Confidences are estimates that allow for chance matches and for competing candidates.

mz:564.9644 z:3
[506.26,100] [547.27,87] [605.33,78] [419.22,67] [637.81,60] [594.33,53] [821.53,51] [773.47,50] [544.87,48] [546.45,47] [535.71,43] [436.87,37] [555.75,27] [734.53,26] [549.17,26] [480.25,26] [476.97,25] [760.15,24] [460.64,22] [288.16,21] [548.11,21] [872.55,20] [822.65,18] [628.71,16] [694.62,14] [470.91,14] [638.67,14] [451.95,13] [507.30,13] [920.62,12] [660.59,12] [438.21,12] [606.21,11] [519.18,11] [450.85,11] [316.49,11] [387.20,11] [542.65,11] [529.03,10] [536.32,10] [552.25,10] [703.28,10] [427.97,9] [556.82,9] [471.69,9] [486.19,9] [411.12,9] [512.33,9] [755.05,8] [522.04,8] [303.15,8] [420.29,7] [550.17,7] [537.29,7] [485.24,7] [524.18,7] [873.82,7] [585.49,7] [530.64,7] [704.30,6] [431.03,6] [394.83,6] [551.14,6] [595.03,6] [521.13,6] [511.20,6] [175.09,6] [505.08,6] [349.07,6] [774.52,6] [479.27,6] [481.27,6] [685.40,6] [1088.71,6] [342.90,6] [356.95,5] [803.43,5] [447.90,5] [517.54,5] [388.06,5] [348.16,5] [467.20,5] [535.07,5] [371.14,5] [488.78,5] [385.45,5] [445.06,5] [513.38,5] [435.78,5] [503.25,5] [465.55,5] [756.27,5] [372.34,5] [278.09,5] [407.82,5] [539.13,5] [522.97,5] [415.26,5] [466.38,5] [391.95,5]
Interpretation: RQM(+15.99)DIIVSEVSMIR, probability 99%
Calculated monoisotopic mass: 1691.8699 Da
Share of listed intensity explained: 63%
Bonds covered: 10 of 13
From protein: DNA-directed RNA polymerase II subunit RPB2 (POLR2B, P30876)
Ions assigned: y1 +R 175.09; y2 +I 288.16; y3 +M 419.22; y4 +S 506.26; y5 +V 605.33; y6 +E 734.53; y7 +S 821.53; y7++ 411.12; y8 +V 920.62; y8++ 460.64; y9++ +I 517.54; b4 547.27; b6 +II 773.47; b6++ 387.20; b7 +V 872.55; b7++ 436.87; b8++ +S 480.25; b9 +E 1088.71; b9++ 544.87; b10++ +V 594.33; b11++ +S 637.81; b12++ +M 703.28; y8-H2O++ 451.95; b7-H2O++ 427.97; b9-H2O++ 535.71; b12-H2O++ 694.62; b13++ or y13-H2O++ 760.15; y3 M+1 420.29; y4 M+1 507.30; b4 M+1 548.11; y5 M+1 606.21; b6 M+1 774.52; y7 M+1 822.65

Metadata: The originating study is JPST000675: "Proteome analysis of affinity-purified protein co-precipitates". The material is from Homo sapiens. Conditions of this sample: strain: HEK293T; material: nucleosome/chromatin fraction; extract: affinity purification. The proteins were cleaved with trypsin. Fragment tolerance: 0.5 m/z.